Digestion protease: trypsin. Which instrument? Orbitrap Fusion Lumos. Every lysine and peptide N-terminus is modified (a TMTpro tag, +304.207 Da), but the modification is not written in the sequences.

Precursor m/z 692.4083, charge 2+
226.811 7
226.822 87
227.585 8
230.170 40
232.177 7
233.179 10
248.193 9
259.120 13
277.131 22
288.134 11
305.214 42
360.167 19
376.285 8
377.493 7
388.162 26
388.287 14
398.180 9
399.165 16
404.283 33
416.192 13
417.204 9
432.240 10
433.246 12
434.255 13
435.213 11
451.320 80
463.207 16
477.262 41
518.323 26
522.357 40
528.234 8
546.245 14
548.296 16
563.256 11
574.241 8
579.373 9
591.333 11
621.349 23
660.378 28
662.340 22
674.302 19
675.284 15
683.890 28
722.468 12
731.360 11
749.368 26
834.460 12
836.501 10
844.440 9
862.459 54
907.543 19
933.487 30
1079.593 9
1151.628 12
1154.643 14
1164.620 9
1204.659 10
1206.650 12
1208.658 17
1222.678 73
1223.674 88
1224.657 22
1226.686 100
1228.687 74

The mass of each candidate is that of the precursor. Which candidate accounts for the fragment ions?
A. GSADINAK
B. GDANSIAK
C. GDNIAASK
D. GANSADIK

(B)
Matching the b and y ions to the spectrum gives 4 for A, 11 for B, 4 for C and 2 for D.

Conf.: very high, 99%
Fragment assignments: 451.320: y1, 522.357: y2, 722.468: y4, 836.501: y5, 907.543: y6, 477.262: b2, 548.296: b3, 662.340: b4, 749.368: b5, 862.459: b6, 933.487: b7, 731.360: b5-H2O, 844.440: b6-H2O, 834.460: a6, 683.890: precursor-NH3++, 305.214: intact tag